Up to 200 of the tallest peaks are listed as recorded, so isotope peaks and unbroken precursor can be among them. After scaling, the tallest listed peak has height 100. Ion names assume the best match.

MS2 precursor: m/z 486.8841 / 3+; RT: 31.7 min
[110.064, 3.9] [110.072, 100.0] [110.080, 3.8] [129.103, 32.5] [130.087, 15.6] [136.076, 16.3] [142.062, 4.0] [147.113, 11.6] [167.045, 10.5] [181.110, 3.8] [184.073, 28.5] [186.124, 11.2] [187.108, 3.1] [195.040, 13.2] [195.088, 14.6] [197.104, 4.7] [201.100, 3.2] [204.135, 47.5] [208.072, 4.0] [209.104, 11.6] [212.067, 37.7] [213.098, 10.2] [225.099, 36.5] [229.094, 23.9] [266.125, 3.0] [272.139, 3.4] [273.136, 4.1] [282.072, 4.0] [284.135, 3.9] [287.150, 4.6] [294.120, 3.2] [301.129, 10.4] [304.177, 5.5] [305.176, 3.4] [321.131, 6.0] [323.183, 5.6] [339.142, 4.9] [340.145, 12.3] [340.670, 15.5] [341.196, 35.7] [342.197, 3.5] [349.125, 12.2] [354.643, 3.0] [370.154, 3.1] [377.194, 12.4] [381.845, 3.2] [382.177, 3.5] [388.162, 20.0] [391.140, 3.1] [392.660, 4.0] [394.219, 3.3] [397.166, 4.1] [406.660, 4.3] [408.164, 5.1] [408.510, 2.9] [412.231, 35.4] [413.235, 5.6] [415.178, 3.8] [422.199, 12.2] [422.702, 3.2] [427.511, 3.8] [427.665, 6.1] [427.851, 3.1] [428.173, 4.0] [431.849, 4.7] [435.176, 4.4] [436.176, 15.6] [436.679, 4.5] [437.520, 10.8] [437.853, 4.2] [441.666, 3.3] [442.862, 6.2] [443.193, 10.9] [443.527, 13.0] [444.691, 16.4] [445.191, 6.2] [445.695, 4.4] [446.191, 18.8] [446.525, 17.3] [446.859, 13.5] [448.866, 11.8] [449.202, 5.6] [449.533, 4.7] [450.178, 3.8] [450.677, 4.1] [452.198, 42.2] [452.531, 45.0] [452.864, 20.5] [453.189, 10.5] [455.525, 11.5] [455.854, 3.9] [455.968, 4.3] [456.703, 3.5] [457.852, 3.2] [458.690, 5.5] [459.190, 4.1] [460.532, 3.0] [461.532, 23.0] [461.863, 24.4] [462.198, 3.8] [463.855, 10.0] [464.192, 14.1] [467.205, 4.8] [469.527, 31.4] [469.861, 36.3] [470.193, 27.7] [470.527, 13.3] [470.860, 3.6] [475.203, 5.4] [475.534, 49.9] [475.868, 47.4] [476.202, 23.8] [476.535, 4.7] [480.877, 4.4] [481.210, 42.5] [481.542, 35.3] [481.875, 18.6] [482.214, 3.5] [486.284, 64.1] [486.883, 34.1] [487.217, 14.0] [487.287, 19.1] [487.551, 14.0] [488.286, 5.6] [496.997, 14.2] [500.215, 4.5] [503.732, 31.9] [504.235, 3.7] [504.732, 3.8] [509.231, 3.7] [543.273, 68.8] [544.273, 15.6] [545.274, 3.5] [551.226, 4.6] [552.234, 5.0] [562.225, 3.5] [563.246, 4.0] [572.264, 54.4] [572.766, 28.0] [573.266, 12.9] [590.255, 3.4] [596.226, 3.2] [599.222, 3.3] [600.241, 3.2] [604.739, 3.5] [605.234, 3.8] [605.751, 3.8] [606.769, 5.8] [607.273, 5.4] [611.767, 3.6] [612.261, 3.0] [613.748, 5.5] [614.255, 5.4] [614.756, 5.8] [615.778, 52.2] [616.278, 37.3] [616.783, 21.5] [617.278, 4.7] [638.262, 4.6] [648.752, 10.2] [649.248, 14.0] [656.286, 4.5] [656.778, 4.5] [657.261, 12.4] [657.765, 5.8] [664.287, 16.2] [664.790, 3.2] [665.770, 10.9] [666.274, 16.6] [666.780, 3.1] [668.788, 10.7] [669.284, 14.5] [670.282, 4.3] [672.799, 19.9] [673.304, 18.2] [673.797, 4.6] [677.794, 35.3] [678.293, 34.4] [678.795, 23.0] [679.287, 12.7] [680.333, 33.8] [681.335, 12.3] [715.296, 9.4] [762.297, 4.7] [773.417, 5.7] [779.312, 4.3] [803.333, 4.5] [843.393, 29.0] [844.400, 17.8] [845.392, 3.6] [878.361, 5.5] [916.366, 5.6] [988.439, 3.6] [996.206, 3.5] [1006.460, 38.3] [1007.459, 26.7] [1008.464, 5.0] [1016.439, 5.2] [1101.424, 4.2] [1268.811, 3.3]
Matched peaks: [(147.11, "y1 +K"), (204.14, "y2 +G"), (341.20, "y3 +H"), (412.23, "y4 +A"), (543.27, "y5 +M"), (272.14, "y5^2"), (680.33, "y6 +H"), (340.67, "y6^2"), (843.39, "y7 +Y"), (422.20, "y7^2"), (1006.46, "y8 +Y"), (503.73, "y8^2"), (572.26, "y9^2 +H"), (381.85, "y9^3"), (615.78, "y10^2 +S"), (672.80, "y11^2 +N"), (229.09, "b2 +NN"), (453.19, "b4 +SH"), (779.31, "b6 +YY"), (916.37, "b7 +H"), (458.69, "b7^2"), (129.10, "y1-H2O"), (130.09, "y1-NH3"), (186.12, "y2-H2O"), (187.11, "y2-NH3"), (323.18, "y3-H2O"), (394.22, "y4-H2O"), (606.77, "y10-H2O^2"), (664.29, "y11-NH3^2"), (212.07, "b2-NH3"), (435.18, "b4-H2O"), (599.22, "b5-NH3"), (450.18, "b7-NH3^2"), (1101.42, "b9-NH3"), (201.10, "a2"), (480.88, "prec-H2O^3"), (481.21, "prec-NH3^3"), (486.88, "prec^3"), (181.11, "int AH-CO"), (195.09, "int HG"), (197.10, "int SH-CO"), (209.10, "int AH"), (225.10, "int SH"), (266.13, "int AHG"), (273.14, "int HY-CO"), (301.13, "int HY"), (321.13, "int NSH-H2O"), (339.14, "int NSH"), (340.15, "int HMA"), (370.15, "int SHY-H2O"), (388.16, "int SHY"), (397.17, "int MAHG"), (464.19, "int HYY"), (551.23, "int SHYY"), (110.07, "imm(H)"), (136.08, "imm(Y)"), (342.20, "y3 iso1"), (382.18, "y9^3 iso1"), (413.24, "y4 iso1"), (422.70, "y7^2 iso1"), (450.68, "b7-NH3^2 iso1"), (459.19, "b7^2 iso1"), (481.54, "prec-NH3^3 iso1"), (481.88, "prec-NH3^3 iso2"), (482.21, "prec-NH3^3 iso3"), (487.22, "prec^3 iso1"), (487.55, "prec^3 iso2"), (504.24, "y8^2 iso1"), (504.73, "y8^2 iso2"), (544.27, "y5 iso1"), (545.27, "y5 iso2"), (572.77, "y9^2 iso1"), (573.27, "y9^2 iso2"), (607.27, "y10-H2O^2 iso1"), (616.28, "y10^2 iso1"), (616.78, "y10^2 iso2"), (664.79, "y11-NH3^2 iso1"), (673.30, "y11^2 iso1"), (681.34, "y6 iso1"), (844.40, "y7 iso1"), (1007.46, "y8 iso1"), (1008.46, "y8 iso2")]
Best hit: NNSHYYHMAHGK
Confidence: almost certain
Next best: n/a
Mass error: +3.2 ppm; Explained intensity: 53%; Taxon: Homo sapiens; Neutral mass: 1457.630 Da

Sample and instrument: Sample organism: Homo sapiens. Method used for fragmentation: HCD.